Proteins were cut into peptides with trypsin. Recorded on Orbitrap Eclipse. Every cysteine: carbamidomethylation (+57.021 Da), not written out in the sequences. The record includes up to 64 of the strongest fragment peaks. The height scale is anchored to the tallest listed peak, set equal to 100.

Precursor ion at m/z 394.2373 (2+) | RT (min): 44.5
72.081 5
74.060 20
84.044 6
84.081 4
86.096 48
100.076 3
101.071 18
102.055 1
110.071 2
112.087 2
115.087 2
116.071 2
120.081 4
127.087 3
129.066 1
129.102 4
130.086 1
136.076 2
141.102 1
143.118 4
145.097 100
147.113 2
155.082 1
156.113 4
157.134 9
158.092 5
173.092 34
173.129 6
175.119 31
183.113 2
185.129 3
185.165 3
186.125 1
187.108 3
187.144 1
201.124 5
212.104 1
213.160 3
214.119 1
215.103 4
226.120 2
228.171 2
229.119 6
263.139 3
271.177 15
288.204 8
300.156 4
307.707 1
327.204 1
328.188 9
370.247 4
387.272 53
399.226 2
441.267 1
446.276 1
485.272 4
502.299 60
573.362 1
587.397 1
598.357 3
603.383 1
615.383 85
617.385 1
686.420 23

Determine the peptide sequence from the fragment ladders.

The 2+ precursor ion, m/z 394.2373, has neutral mass 786.460 Da.

y fragments, read from the C-terminus, starting with one water and one proton (19.018):
y1 175.119: +156.101 = R
y2 288.204: +113.085 = L/I
y3 387.272: +99.068 = V
y4 502.299: +115.027 = D
y5 615.383: +113.084 = L/I
y6 686.420: +71.037 = A
Last y ion to MH+: 101.05 = T

Matched peptide: TALDVLR. Calculated mass: 786.460 Da. Caveat: nothing in these steps tells L from I.

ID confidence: 0.99
Peak assignments: 72.081 [imm(V)]; 74.060 [a1]; 86.096 [imm(L/I)]; 112.087 [imm(R-17)]; 145.097 [a2]; 155.082 [b2-18]; 157.134 [internal-AL-28]; 158.092 [y1-17]; 173.092 [b2]; 175.119 [y1]; 185.129 [internal-AL]; 185.165 [internal-VL-28]; 187.108 [internal-DV-28]; 201.124 [internal-LD-28]; 213.160 [internal-VL]; 215.103 [internal-DV]; 229.119 [internal-LD]; 271.177 [y2-17]; 288.204 [y2]; 300.156 [internal-ALD]; 328.188 [internal-LDV]; 370.247 [y3-17]; 387.272 [y3]; 399.226 [internal-ALDV]; 485.272 [y4-17]; 502.299 [y4]; 598.357 [y5-17]; 615.383 [y5]; 686.420 [y6]